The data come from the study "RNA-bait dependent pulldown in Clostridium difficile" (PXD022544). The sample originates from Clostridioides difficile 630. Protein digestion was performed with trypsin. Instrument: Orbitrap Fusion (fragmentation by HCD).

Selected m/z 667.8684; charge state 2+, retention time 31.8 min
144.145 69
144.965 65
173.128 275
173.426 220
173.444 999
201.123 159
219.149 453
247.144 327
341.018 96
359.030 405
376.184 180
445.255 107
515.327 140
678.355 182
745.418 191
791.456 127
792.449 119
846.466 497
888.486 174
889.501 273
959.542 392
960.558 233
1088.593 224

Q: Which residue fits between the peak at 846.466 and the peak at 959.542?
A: The gap equals 113.076 and corresponds to leucine or isoleucine (L/I), which has a residue mass of 113.084.

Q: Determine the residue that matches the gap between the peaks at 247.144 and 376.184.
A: Observed difference: 129.040. Matching residue: glutamate (E). Residue mass: 129.043.

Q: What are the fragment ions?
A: 515.33 [y4], 745.42 [y6], 846.47 [y7], 959.54 [y8], 1088.59 [y9], 247.14 [b2], 376.18 [b3], 219.15 [a2]

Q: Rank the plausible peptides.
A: VFELTTENIIR
How sure: near certain

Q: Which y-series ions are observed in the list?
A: y4, y6, y7, y8 and y9.

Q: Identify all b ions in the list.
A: b2 and b3.

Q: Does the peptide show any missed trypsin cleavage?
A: No, none.